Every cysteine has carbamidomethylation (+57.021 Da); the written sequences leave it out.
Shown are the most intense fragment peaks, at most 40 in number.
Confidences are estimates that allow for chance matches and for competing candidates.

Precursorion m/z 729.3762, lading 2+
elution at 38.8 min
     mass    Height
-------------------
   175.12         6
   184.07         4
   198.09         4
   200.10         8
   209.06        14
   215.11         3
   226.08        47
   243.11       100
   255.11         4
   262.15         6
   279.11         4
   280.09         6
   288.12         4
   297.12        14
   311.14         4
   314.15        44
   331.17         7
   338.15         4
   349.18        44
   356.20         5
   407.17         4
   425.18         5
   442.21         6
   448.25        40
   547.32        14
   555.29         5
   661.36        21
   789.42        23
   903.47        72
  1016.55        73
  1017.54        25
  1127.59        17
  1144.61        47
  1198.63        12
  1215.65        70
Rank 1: NQAQLNQNVVSSR, probability 0.99
PTMs: none
Chemical formula: C58H100N22O22
Theoretical neutral mass: 1456.7383 Da
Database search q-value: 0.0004
Protein: ATP-dependent zinc metalloprotease FtsH (ftsH, A0A8F0WFV0)
Residues: 74-86
Measured neutral mass: 1456.738 Da
Order not shown by the fragments: N1-Q2
Peak assignments: {"y1": 175.12, "y2": 262.15, "y3": 349.18, "y4": 448.25, "y5": 547.32, "y6": 661.36, "y7": 789.42, "y8": 903.47, "y9": 1016.55, "y10": 1144.61, "y11": 1215.65, "b2": 243.11, "b3": 314.15, "b4": 442.21, "b5": 555.29, "y3-H2O": 331.17, "y10-NH3": 1127.59, "y11-NH3": 1198.63, "b2-NH3": 226.08, "b3-NH3": 297.12, "b4-NH3": 425.18, "a2": 215.11, "int QA": 200.10, "int QLN": 356.20}

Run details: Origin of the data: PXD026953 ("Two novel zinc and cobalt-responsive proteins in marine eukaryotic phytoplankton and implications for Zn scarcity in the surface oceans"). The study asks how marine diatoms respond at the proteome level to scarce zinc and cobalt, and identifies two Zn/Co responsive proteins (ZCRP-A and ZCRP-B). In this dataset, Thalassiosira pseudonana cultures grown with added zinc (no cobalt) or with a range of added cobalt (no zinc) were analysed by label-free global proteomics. The protease used was trypsin. Run on Q Exactive.